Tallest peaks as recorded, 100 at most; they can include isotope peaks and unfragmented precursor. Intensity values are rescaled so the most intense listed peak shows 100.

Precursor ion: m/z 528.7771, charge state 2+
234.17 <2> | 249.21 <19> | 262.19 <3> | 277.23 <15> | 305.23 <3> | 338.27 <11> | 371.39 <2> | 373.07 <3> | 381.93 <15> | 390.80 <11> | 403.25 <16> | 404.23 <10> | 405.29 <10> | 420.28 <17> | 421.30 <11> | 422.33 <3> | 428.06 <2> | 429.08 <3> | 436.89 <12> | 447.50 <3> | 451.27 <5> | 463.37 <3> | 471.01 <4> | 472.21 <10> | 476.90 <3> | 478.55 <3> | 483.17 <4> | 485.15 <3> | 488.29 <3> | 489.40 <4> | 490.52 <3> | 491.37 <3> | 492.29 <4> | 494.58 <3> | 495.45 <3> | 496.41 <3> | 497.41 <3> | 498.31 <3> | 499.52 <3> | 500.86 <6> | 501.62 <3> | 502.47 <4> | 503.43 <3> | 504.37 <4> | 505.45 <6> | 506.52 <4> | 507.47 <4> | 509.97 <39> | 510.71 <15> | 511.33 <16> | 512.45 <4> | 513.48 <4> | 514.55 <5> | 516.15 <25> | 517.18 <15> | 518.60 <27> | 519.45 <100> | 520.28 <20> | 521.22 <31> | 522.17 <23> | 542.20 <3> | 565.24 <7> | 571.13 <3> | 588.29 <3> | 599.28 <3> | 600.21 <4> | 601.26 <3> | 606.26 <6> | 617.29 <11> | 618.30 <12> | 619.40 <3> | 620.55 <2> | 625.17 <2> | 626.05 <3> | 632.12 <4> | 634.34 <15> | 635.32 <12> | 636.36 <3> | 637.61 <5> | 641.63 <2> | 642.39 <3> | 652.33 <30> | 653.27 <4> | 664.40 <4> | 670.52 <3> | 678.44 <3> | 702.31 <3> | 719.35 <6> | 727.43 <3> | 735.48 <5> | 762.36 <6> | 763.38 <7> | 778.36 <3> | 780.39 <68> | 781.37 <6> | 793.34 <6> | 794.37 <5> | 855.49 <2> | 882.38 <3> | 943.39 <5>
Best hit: IYQSNIYR (confidence 0.99)
Calculated monoisotopic mass: 1055.5400 Da
Bonds covered: 7 of 7
Precursor neutral mass: 1055.540 Da
Stretches of unproven order: none
Assignments:
ion	m/z
a2	249.21
b2	277.23
y2	338.27
y6-H2O^2	381.93
y6^2	390.80
b3	405.29
y3	451.27
y7^2	472.21
b4	492.29
prec-H2O^2	519.45
y4	565.24
b5-H2O	588.29
b5	606.26
y5-H2O	634.34
y5	652.33
y5 iso1	653.27
b6	719.35
y6-H2O	762.36
y6	780.39
y6 iso1	781.37
b7	882.38
y7	943.39

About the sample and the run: The sample was sourced from Magallana gigas. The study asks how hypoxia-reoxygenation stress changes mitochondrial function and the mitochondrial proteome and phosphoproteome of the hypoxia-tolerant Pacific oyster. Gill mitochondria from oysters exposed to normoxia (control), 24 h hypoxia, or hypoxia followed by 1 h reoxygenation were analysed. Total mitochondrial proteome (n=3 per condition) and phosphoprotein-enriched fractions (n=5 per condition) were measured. Conditions of this sample: material: gill mitochondria; extract: phosphoprotein-enriched mitochondrial proteins. Digest: trypsin. Fragment m/z values are accurate only to about 0.5.